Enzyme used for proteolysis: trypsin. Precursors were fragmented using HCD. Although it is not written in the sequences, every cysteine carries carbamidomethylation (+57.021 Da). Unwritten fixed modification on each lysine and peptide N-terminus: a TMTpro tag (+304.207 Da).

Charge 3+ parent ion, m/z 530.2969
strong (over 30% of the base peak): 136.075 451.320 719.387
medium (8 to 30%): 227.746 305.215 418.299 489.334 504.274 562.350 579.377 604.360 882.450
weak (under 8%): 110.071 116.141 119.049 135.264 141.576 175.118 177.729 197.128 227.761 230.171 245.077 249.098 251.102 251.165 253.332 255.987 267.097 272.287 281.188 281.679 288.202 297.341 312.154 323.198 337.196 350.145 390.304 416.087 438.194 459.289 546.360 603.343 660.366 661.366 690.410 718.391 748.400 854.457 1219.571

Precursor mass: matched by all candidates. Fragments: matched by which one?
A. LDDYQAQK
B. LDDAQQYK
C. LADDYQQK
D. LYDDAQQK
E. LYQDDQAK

Answer: C

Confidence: 99%
Peak annotations:
imm. Y	136.075
y2-NH3 2+	281.679
whole tag	305.215
a1	390.304
b1	418.299
y1	451.320
b2	489.334
y2-NH3	562.350
y2	579.377
b3	604.360
y3-NH3	690.410
b4	719.387
a5	854.457
b5	882.450